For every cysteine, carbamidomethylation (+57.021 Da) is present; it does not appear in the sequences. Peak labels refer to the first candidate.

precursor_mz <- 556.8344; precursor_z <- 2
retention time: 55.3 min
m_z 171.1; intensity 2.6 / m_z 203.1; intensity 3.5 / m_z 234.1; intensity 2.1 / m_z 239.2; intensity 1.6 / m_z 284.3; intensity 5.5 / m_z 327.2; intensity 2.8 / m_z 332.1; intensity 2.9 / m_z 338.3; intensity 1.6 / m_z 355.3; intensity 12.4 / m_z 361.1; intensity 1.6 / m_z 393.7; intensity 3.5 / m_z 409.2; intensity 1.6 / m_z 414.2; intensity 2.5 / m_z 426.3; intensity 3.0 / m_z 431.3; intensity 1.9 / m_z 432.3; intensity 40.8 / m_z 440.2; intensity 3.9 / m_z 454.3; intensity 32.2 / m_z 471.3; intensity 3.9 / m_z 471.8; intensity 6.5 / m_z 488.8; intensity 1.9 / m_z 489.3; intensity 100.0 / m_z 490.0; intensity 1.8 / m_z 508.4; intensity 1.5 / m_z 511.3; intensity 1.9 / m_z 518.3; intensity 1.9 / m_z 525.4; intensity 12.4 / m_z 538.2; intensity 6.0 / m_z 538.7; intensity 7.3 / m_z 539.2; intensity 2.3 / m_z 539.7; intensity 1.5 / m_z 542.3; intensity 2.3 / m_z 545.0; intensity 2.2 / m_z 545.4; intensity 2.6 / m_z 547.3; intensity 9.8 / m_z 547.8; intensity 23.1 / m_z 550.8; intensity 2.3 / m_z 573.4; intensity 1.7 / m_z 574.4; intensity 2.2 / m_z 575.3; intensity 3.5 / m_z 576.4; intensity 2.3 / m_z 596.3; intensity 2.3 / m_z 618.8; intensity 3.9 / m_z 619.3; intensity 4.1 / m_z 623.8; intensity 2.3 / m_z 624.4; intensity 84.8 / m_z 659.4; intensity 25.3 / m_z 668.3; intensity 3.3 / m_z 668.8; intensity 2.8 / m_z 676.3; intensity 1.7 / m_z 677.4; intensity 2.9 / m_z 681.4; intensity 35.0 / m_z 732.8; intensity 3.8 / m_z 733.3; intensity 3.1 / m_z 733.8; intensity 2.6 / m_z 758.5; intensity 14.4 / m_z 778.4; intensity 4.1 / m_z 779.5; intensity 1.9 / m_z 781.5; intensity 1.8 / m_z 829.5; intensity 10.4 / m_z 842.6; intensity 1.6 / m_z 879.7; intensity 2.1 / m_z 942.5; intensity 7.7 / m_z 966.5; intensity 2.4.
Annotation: 234.1 [y2 +SK] | 432.3 [y4 +PT] | 489.3 [y5 +G] | 659.4 [y7 +VA] | 758.5 [y8 +V] | 829.5 [y9 +A] | 942.5 [y10 +L] | 471.8 [y10++] | 171.1 [b2 +AV] | 284.3 [b3 +L] | 355.3 [b4 +A] | 454.3 [b5 +V] | 624.4 [b7 +VA] | 681.4 [b8 +G] | 778.4 [b9 +P] | 879.7 [b10 +T] | 966.5 [b11 +S] | 414.2 [y4-H2O] | 471.3 [y5-H2O] | 542.3 [y6-H2O] | 327.2 [a4] | 426.3 [a5] | 525.4 [a6] | 547.8 [p-H2O++] | 779.5 [b9 iso1]
Plausible peptides:
  AVLAVVAGPTSK, probability 0.98
Modified residues: none | Calculated mass: 1111.6601 Da | Mass error: -5.3 ppm | Intensity explained: 80% | Bonds covered: 9 of 11 | Species: Prymnesium parvum | Measured neutral mass: 1111.654 Da | Stretches of unproven order: A1-V2, V6-A7

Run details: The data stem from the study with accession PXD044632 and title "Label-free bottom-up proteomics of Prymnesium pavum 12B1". Biological source: Prymnesium parvum. Sample details: strain: 12B1; material: lyophilized cell pellet; extract: tryptic peptides (urea/SDS lysate). Enzyme: trypsin. Mass spectrometer: Orbitrap Fusion. Fragmentation method: CID. The fragment scans are low resolution (about ±0.5 m/z).